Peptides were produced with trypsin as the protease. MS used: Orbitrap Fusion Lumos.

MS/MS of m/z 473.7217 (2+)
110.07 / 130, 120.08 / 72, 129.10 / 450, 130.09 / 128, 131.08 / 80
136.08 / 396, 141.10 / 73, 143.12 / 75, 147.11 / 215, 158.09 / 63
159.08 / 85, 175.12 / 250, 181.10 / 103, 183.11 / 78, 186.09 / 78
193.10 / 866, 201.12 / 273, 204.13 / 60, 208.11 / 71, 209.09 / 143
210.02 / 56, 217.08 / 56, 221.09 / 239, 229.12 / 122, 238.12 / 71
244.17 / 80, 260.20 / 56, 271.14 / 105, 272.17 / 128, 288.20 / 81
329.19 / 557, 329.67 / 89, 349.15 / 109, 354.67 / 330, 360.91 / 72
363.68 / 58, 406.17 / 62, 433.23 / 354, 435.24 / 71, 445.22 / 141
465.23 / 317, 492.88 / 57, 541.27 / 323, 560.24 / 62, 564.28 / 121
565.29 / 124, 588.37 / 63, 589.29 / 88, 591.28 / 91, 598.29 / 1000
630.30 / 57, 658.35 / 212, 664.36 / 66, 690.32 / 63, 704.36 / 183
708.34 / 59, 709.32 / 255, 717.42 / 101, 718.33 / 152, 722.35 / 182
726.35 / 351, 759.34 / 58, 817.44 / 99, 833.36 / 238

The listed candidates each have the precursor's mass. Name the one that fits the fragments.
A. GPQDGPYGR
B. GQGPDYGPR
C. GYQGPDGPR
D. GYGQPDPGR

Candidate C, GYQGPDGPR. Tally of matched b and y ions: 2 for A, 5 for B, 12 for C and 9 for D.

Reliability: high, 99%
Peak annotations:
m/z 598.29: y(6)
m/z 193.10: a(2)
m/z 329.19: y(3)
m/z 136.08: imm Y
m/z 726.35: y(7)
m/z 354.67: y(7)-H2O++
m/z 541.27: y(5)
m/z 709.32: y(7)-NH3
m/z 175.12: y(1)
m/z 221.09: b(2)
m/z 445.22: y(8)++
m/z 272.17: y(2)
m/z 349.15: b(3)
m/z 271.14: y(5)++
m/z 186.09: int(QG)
m/z 158.09: y(1)-NH3
m/z 406.17: b(4)
m/z 708.34: y(7)-H2O
m/z 363.68: y(7)++